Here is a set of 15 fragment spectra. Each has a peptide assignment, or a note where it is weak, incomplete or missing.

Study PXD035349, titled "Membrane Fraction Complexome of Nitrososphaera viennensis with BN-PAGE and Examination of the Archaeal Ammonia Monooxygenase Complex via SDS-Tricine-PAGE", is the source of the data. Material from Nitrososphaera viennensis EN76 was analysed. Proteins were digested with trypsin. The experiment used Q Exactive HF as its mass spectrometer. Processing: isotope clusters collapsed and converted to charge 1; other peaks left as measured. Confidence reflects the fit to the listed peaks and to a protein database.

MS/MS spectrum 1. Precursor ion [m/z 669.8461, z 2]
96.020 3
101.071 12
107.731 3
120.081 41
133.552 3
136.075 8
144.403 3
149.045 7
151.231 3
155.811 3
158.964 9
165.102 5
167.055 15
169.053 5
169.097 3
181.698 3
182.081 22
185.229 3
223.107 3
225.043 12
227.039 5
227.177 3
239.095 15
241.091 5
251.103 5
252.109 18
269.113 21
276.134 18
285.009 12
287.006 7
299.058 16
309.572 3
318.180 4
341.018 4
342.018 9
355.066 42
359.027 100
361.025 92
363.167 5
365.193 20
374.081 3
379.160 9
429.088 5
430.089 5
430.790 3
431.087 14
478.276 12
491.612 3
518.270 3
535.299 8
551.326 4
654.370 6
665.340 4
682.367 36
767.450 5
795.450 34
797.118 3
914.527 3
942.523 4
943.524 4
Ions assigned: {"182.081": "y1+ +Y", "269.113": "y2+ +S", "252.109": "b2+ +NH", "365.193": "b3+ +L", "478.276": "b4+ +I", "535.299": "b5+ +G", "682.367": "b6+ +F", "795.450": "b7+ +I", "942.523": "b8+ +F", "251.103": "y2-H2O+", "379.160": "y3-H2O+", "518.270": "b5-NH3+", "665.340": "b6-NH3+", "654.370": "a6+", "914.527": "a8+", "318.180": "internal IGF", "363.167": "internal FQS", "101.071": "Q immonium", "120.081": "F immonium", "136.075": "Y immonium"}
Putative peptide: NHLIGFIFQSY
Posterior probability: 99%

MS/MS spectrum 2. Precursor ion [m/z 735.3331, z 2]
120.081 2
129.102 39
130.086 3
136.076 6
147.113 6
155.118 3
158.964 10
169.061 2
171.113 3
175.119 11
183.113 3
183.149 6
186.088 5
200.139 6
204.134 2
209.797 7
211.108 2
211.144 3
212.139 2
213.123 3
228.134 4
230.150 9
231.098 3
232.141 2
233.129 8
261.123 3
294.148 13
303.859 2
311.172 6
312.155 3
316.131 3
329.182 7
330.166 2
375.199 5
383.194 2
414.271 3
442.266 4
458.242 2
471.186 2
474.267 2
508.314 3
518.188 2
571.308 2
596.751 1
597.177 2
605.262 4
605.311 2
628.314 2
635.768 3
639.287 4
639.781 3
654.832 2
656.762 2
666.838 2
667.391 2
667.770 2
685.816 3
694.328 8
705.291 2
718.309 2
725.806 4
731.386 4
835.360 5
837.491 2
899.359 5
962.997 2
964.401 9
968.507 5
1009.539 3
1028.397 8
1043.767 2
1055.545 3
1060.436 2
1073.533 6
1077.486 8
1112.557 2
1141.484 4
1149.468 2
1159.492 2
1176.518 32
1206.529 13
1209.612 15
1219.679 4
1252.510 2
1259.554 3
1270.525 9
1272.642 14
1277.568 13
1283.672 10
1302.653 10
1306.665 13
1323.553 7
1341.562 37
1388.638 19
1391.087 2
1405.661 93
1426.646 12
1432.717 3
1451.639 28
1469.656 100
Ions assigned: {"147.113": "y1+ +K", "294.148": "y2+ +M[Oxidation]", "518.188": "y4+ +SD[Cation:Na]", "899.359": "y7+ +SFF", "1028.397": "y8+ +E", "1141.484": "y9+ +I", "1270.525": "y10+ +E", "635.768": "y10++", "1341.562": "y11+ +A", "200.139": "b2+ +KA", "329.182": "b3+ +E", "442.266": "b4+ +I", "571.308": "b5+ +E", "1176.518": "b10+", "1323.553": "b11+ +M[Oxidation]", "129.102": "y1-H2O+", "130.086": "y1-NH3+", "230.150": "y2-CH4SO+", "835.360": "y7-CH4SO+", "964.401": "y8-CH4SO+", "1077.486": "y9-CH4SO+", "1206.529": "y10-CH4SO+", "1252.510": "y10-H2O+", "1277.568": "y11-CH4SO+", "183.113": "b2-NH3+", "311.172": "b3-H2O+", "312.155": "b3-NH3+", "1159.492": "b10-NH3+", "1259.554": "b11-CH4SO+", "414.271": "a4+", "1469.656": "p+", "330.166": "internal IES", "120.081": "F immonium"}
Putative peptide: KAEIESFFSDM[Oxidation]K with a sodium ion in place of a proton (+21.982 Da); the site is not settled
Posterior probability: 90%

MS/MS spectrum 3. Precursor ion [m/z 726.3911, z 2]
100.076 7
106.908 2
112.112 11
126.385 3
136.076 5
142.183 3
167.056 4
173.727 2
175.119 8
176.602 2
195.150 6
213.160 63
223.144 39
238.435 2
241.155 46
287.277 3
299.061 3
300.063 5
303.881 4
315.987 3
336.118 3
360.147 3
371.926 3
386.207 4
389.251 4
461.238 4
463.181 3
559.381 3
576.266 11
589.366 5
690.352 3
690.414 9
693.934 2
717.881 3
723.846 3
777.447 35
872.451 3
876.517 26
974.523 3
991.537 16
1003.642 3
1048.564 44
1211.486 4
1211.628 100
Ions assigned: {"175.119": "y1+ +R", "389.251": "y3+ +TL", "589.366": "y5+ +SI", "690.414": "y6+ +T", "777.447": "y7+ +S", "876.517": "y8+ +V", "991.537": "y9+ +D", "1048.564": "y10+ +G", "1211.628": "y11+ +Y", "241.155": "b2+ +[Delta:H(2)C(2)]-IT", "461.238": "b4+ +YG", "576.266": "b5+ +D", "974.523": "y9-NH3+", "223.144": "b2-H2O+", "386.207": "b3-H2O+", "112.112": "a1+", "213.160": "a2+", "717.881": "p-NH3++", "336.118": "internal YGD", "136.076": "Y immonium"}
Putative peptide: [Delta:H(2)C(2)]-ITYGDVSTSITLR
Posterior probability: 85%
Close rivals: other (confidence 15%)

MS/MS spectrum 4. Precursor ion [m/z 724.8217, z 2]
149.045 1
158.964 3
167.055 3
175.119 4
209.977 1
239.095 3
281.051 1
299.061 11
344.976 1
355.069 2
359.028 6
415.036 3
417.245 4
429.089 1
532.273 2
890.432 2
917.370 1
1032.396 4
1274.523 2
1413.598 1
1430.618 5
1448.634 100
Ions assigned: {"175.119": "y1+ +R", "417.245": "y3+ +IE", "532.273": "y4+ +D", "890.432": "y7+ +SRD", "917.370": "b11+", "1032.396": "b12+ +D", "1274.523": "b14+ +IE", "1448.634": "p+"}
Putative peptide: GSGGGGGESRDDIER
Posterior probability: 90%

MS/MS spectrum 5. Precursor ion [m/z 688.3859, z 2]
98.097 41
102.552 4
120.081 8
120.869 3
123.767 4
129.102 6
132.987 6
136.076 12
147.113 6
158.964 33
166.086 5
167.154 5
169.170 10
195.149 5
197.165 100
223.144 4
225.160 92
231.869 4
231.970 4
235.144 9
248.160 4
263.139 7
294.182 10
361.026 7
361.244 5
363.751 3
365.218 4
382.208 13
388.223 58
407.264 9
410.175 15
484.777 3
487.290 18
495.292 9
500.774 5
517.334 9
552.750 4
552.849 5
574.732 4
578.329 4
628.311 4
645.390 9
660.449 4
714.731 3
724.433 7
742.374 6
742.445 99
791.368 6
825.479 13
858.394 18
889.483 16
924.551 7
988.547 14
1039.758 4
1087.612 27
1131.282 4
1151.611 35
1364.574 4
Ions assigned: {"147.113": "y1+ +K", "248.160": "y2+ +T", "361.244": "y3+ +I", "517.334": "y5+ +GV", "645.390": "y7+ +GA", "742.445": "y8+ +P", "889.483": "y9+ +M[Oxidation]", "988.547": "y10+ +V", "1151.611": "y11+ +Y", "225.160": "b2+ +[Delta:H(2)C(2)]-VV", "388.223": "b3+ +Y", "487.290": "b4+ +V", "129.102": "y1-H2O+", "724.433": "y8-H2O+", "825.479": "y9-CH4SO+", "924.551": "y10-CH4SO+", "1087.612": "y11-CH4SO+", "98.097": "a1+", "197.165": "a2+", "235.144": "internal VY-CO", "263.139": "internal VY", "382.208": "internal PGAGV", "410.175": "internal YVM[Oxidation]", "495.292": "internal PGAGVI", "136.076": "Y immonium"}
Putative peptide: [Delta:H(2)C(2)]-VVYVM[Oxidation]PGAGVITK
Posterior probability: 85%
Close rivals: other (confidence 15%)

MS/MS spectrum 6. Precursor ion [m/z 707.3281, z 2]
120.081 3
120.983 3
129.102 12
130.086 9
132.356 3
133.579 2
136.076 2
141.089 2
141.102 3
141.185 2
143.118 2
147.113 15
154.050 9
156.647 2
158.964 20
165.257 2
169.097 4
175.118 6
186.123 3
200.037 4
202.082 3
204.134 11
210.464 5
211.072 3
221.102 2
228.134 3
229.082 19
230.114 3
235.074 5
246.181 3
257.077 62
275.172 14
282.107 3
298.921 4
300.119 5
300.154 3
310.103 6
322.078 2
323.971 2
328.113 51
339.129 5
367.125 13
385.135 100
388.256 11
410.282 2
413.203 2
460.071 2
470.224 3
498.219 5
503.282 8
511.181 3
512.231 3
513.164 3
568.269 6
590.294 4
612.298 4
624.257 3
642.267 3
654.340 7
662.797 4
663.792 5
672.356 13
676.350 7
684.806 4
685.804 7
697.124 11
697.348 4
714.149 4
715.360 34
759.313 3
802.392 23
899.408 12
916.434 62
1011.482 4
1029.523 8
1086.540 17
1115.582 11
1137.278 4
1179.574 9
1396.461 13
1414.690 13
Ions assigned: {"147.113": "y1+ +K", "204.134": "y2+ +G", "275.172": "y3+ +A", "388.256": "y4+ +L", "503.282": "y5+ +D", "715.360": "y7+ +PD", "802.392": "y8+ +S", "916.434": "y9+ +N", "1029.523": "y10+ +I", "1086.540": "y11+ +G", "257.077": "b2+ +[Delta:H(2)C(2)]-DD", "328.113": "b3+ +A", "385.135": "b4+ +G", "498.219": "b5+ +I", "129.102": "y1-H2O+", "130.086": "y1-NH3+", "186.123": "y2-H2O+", "697.348": "y7-H2O+", "899.408": "y9-NH3+", "310.103": "b3-H2O+", "367.125": "b4-H2O+", "229.082": "a2+", "300.119": "a3+", "470.224": "a5+", "202.082": "internal NS", "228.134": "internal IN", "300.154": "internal DLA", "512.231": "internal PDDLA"}
Putative peptide: [Delta:H(2)C(2)]-DDAGINSPDDLAGK
Posterior probability: 85%
Close rivals: other (confidence 15%)

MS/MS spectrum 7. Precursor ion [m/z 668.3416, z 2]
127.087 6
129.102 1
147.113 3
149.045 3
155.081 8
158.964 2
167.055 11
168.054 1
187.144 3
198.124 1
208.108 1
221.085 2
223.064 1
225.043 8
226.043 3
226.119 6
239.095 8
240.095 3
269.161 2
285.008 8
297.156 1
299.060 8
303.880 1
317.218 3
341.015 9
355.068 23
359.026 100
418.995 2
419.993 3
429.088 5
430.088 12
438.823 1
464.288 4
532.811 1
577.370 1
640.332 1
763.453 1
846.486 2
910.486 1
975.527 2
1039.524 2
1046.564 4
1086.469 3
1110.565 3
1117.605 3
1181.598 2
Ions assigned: {"147.113": "y1+ +K", "317.218": "y3+ +GL", "464.288": "y4+ +F", "577.370": "y5+ +I", "763.453": "y6+ +W", "910.486": "y7+ +M[Oxidation]", "1039.524": "y8+ +E", "1110.565": "y9+ +A", "1181.598": "y10+ +A", "155.081": "b2+ +GP", "226.119": "b3+ +A", "297.156": "b4+ +A", "129.102": "y1-H2O+", "846.486": "y7-CH4SO+", "975.527": "y8-CH4SO+", "1046.564": "y9-CH4SO+", "1117.605": "y10-CH4SO+", "208.108": "b3-H2O+", "127.087": "a2+", "198.124": "a3+", "269.161": "a4+"}
Putative peptide: GPAAEM[Oxidation]WIFGLK
Posterior probability: 98%

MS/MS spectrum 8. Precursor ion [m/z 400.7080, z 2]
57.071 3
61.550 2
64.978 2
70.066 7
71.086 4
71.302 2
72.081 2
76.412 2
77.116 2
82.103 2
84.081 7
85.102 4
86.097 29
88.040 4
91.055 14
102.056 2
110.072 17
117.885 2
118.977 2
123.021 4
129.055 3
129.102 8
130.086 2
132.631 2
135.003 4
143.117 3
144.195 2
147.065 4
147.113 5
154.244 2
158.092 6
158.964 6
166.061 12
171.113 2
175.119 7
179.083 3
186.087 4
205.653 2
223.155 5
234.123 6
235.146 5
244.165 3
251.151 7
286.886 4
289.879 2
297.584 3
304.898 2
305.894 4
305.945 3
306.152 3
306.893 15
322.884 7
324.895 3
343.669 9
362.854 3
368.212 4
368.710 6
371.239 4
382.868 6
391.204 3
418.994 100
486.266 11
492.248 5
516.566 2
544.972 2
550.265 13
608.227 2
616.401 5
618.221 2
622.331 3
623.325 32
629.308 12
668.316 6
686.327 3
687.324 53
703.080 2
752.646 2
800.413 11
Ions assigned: {"147.113": "y1+ +K", "244.165": "y2+ +P", "391.204": "y3+ +M[Oxidation]", "492.248": "y4+ +T", "629.308": "y5+ +H", "686.327": "y6+ +G", "343.669": "y6++", "171.113": "b2+ +LG", "129.102": "y1-H2O+", "130.086": "y1-NH3+", "306.152": "y5-H2O++", "622.331": "y6-CH4SO+", "668.316": "y6-H2O+", "143.117": "a2+", "368.212": "p-CH4SO++", "70.066": "P immonium", "84.081": "K-NH3 immonium", "86.097": "L/I immonium", "110.072": "H immonium", "368.710": "p-CH4SO++ isotope", "687.324": "y6+ isotope"}
Putative peptide: LGHTM[Oxidation]PK at M+1
Posterior probability: 85%
Close rivals: other (confidence 15%)

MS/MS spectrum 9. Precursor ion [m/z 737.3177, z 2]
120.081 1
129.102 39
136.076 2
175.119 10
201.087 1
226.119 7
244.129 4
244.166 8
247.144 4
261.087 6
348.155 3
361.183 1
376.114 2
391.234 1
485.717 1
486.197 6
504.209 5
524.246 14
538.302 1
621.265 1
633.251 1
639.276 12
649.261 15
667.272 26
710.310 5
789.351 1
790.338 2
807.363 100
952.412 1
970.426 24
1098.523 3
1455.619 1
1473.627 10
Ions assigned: {"175.119": "y1+ +R", "361.183": "y3+ +AD", "524.246": "y4+ +Y", "639.276": "y5+ +D", "710.310": "y6+ +A", "807.363": "y7+ +P", "970.426": "y8+ +Y", "485.717": "y8++", "1098.523": "y9+ +K", "261.087": "b2+ +YN[Ammonia-loss]", "376.114": "b3+ +D", "504.209": "b4+ +K", "667.272": "b5+ +Y", "621.265": "y5-H2O+", "789.351": "y7-H2O+", "790.338": "y7-NH3+", "952.412": "y8-H2O+", "486.197": "b4-H2O+", "649.261": "b5-H2O+", "1473.627": "p+", "244.129": "internal DK", "633.251": "internal PADYAD", "136.076": "Y immonium"}
Putative peptide: YN[Ammonia-loss]DKYPADYADR
Posterior probability: 70%
Close rivals: other (confidence 30%)

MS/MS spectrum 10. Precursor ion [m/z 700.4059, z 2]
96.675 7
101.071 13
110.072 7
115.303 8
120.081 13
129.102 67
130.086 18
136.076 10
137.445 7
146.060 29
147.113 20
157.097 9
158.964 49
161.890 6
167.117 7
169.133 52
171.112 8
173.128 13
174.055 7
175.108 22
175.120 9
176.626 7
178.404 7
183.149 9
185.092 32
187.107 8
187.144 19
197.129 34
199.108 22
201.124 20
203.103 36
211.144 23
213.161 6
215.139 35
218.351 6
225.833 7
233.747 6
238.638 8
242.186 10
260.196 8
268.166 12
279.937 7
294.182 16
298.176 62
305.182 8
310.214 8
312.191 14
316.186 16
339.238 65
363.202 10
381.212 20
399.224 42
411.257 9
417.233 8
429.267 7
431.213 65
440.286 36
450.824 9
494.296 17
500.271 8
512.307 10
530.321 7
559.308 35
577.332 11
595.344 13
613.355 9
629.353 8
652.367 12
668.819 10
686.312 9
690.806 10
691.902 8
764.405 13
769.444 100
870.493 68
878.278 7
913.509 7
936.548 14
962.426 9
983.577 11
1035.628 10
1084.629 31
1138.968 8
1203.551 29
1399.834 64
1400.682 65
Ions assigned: {"431.213": "y4+", "559.308": "y5+ +K", "769.444": "y7+ +PL", "870.493": "y8+ +T", "983.577": "y9+ +L", "1084.629": "y10+ +T", "203.103": "b2+ +TT", "316.186": "b3+ +L", "417.233": "b4+ +T", "530.321": "b5+ +L", "185.092": "b2-H2O+", "298.176": "b3-H2O+", "399.224": "b4-H2O+", "512.307": "b5-H2O+", "613.355": "b6-H2O+", "175.108": "a2+", "294.182": "internal LTP-H2O", "312.191": "internal LTP", "339.238": "internal PLK", "429.267": "internal TLTL", "440.286": "internal TPLK", "652.367": "internal PLKPTD"}
Putative peptide: TTLTLTPLKPTDV
Posterior probability: 99%

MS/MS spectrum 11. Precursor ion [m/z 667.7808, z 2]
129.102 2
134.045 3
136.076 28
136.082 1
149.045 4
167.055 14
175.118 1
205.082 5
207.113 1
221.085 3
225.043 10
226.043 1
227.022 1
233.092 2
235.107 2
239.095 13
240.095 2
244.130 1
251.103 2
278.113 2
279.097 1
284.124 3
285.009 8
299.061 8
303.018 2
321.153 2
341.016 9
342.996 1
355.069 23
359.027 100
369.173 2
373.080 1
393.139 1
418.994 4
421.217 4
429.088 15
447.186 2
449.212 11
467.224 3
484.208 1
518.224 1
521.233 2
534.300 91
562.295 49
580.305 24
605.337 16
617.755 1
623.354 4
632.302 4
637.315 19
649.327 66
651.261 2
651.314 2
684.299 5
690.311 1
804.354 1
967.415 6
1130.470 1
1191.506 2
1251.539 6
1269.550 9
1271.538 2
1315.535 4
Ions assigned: {"134.045": "y1+ +D", "205.082": "y2+ +A", "651.261": "y6+", "278.113": "b2+ +YN", "393.139": "b3+ +D", "521.233": "b4+ +K", "684.299": "b5+ +Y", "967.415": "b8+ +PAD", "484.208": "b8++", "1130.470": "b9+ +Y", "136.076": "Y immonium"}
Putative peptide: YNDKYPADYAD
Posterior probability: 85%
Close rivals: other (confidence 15%)

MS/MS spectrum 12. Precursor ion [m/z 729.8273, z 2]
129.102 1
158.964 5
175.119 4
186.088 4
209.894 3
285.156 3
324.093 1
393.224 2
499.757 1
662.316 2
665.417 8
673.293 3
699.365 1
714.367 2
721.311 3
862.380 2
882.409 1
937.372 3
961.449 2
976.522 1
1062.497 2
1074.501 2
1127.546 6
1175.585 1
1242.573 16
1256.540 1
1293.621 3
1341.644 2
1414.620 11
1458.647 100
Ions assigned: {"175.119": "y1+ +R", "393.224": "y3+ +AF", "499.757": "y8++", "1127.546": "y9+ +E", "1242.573": "y10+ +D", "882.409": "y7-NH3+", "721.311": "p-NH3++", "1458.647": "p+"}
Putative peptide: TDDEVLNQEAFR + a sodium ion in place of a proton (+21.982 Da) (site open)
Posterior probability: 90%

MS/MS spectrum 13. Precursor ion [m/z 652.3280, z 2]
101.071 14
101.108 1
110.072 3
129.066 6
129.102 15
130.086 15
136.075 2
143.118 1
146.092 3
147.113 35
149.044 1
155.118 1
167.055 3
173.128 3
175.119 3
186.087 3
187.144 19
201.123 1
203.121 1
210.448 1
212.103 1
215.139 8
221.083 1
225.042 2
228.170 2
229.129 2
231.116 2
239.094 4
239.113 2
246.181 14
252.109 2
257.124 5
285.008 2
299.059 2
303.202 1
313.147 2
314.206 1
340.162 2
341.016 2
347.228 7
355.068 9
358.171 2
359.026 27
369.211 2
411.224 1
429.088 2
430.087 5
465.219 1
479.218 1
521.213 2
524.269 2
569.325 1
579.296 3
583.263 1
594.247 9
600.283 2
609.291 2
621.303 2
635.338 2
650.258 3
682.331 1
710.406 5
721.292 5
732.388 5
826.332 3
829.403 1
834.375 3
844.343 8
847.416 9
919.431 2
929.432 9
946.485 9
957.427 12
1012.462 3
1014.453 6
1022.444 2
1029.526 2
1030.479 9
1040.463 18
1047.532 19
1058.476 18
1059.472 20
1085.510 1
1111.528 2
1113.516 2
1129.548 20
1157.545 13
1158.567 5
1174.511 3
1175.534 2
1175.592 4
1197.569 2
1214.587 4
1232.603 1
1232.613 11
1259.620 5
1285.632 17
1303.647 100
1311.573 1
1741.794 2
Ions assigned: {"147.113": "y1+ +K", "246.181": "y2+ +V", "347.228": "y3+ +T", "710.406": "y6+ +YSI", "847.416": "y7+ +D[Cation:Na]", "946.485": "y8+ +V", "1047.532": "y9+ +T", "524.269": "y9++", "1175.592": "y10+ +Q", "1232.613": "y11+ +G", "129.066": "b2+ +AG", "257.124": "b3+ +Q", "358.171": "b4+ +T", "594.247": "b6+ +VD[Cation:Na]", "844.343": "b8+ +YS", "957.427": "b9+ +I", "1058.476": "b10+ +T", "1157.545": "b11+ +V", "129.102": "y1-H2O+", "130.086": "y1-NH3+", "228.170": "y2-H2O+", "829.403": "y7-H2O+", "1029.526": "y9-H2O+", "1158.567": "y10-NH3+", "579.296": "y10-H2O++", "239.113": "b3-H2O+", "340.162": "b4-H2O+", "826.332": "b8-H2O+", "1040.463": "b10-H2O+", "101.071": "a2+", "229.129": "a3+", "929.432": "a9+", "1030.479": "a10+", "1129.548": "a11+", "1303.647": "p+", "173.128": "internal TV-CO", "186.087": "internal GQ", "187.144": "internal IT-CO", "201.123": "internal TV", "215.139": "internal IT", "314.206": "internal ITV", "101.108": "K immonium", "136.075": "Y immonium", "1059.472": "b10+ isotope"}
Putative peptide: AGQTVDYSITVK with a sodium ion in place of a proton (+21.982 Da) (unlocalised)
Posterior probability: 90%

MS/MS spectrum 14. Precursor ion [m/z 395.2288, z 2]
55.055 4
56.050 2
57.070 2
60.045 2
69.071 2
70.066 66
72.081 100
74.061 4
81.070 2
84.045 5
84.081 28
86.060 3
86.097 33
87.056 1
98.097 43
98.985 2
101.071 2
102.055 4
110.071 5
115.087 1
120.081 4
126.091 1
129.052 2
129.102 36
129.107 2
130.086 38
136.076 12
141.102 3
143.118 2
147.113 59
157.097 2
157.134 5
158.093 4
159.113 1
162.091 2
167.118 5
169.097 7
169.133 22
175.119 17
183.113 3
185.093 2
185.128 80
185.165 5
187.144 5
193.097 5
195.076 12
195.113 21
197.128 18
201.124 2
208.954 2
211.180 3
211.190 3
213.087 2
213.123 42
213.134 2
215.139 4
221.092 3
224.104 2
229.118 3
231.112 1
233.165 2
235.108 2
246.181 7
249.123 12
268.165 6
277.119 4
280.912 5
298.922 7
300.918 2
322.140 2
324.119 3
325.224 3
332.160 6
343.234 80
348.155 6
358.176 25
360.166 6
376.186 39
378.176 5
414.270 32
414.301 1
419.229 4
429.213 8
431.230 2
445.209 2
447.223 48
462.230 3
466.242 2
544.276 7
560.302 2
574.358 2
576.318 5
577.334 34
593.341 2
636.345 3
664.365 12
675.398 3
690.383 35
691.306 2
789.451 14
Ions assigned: {"147.113": "y1+ +K", "246.181": "y2+ +V", "343.234": "y3+ +P", "414.270": "y4+ +A", "577.334": "y5+ +Y", "664.365": "y6+ +S", "126.091": "b1+ +[Delta:H(2)C(2)]-V", "213.123": "b2+ +S", "376.186": "b3+ +Y", "447.223": "b4+ +A", "544.276": "b5+ +P", "129.102": "y1-H2O+", "130.086": "y1-NH3+", "325.224": "y3-H2O+", "560.302": "y5-NH3+", "195.113": "b2-H2O+", "358.176": "b3-H2O+", "429.213": "b4-H2O+", "98.097": "a1+", "185.128": "a2+", "419.229": "a4+", "789.451": "p+", "141.102": "internal AP-CO", "169.097": "internal AP", "169.133": "internal PV-CO", "197.128": "internal PV", "235.108": "internal YA", "268.165": "internal APV", "322.140": "internal SYA", "332.160": "internal YAP", "431.230": "internal YAPV", "60.045": "S immonium", "70.066": "P immonium", "72.081": "V immonium", "84.081": "K-NH3 immonium", "136.076": "Y immonium"}
Putative peptide: [Delta:H(2)C(2)]-VSYAPVK
Posterior probability: 85%
Close rivals: other (confidence 15%)

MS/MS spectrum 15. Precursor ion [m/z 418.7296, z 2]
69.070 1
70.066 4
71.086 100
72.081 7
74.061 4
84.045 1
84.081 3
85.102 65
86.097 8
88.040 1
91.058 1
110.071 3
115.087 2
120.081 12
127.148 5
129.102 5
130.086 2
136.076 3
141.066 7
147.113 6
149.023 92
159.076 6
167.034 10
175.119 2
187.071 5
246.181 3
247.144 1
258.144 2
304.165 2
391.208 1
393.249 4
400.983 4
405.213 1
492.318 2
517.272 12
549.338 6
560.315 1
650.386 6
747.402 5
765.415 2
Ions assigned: {"147.113": "y1+ +K", "246.181": "y2+ +V", "393.249": "y3+ +F", "492.318": "y4+ +V", "549.338": "y5+ +G", "650.386": "y6+ +T", "765.415": "y7+ +D", "187.071": "b2+ +AD", "129.102": "y1-H2O+", "130.086": "y1-NH3+", "747.402": "y7-H2O+", "159.076": "a2+", "72.081": "V immonium", "74.061": "T immonium", "84.081": "K-NH3 immonium", "88.040": "D immonium", "120.081": "F immonium"}
Putative peptide: ADTGVFVK
Posterior probability: 99%